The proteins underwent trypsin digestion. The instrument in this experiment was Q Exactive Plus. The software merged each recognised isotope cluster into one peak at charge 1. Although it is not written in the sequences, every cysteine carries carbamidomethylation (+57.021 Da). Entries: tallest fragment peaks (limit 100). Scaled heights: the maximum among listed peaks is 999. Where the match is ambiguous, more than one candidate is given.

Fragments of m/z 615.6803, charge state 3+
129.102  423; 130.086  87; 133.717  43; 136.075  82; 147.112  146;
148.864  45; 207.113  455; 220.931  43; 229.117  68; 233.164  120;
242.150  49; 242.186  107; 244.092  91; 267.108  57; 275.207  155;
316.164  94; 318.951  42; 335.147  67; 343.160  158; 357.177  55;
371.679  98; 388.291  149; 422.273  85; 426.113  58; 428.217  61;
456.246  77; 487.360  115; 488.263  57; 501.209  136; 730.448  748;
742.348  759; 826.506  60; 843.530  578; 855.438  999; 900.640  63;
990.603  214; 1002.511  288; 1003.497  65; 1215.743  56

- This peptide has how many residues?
  Number of residues: 15.

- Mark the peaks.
  147.11 y(1), 275.21 y(2), 388.29 y(3), 487.36 y(4), 730.45 y(6), 843.53 y(7), 422.27 y(7)++, 990.60 y(8), 501.21 b(4), 742.35 b(6), 371.68 b(6)++, 855.44 b(7), 428.22 b(7)++, 1002.51 b(8), 129.10 y(1)-H2O, 130.09 y(1)-NH3, 826.51 y(7)-NH3, 207.11 a(2), 229.12 int EV, 242.15 int LQ, 242.19 int LK, 244.09 int NE, 267.11 int EH, 343.16 int NEV, 357.18 int LNE, 456.25 int LNEV

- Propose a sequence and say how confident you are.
  SFEHLQLFLNEVLKK
Match confidence: confident, 99%

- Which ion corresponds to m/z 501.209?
  The ion observed at m/z 501.209 is b(4). It represents the first 4 residues (SFEH), charge 1+.

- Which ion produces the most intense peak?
  At m/z 855.438: b(7), corresponding to the first 7 residues (SFEHLQL), charge 1+.

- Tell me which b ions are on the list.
  b4, b6, b7 and b8.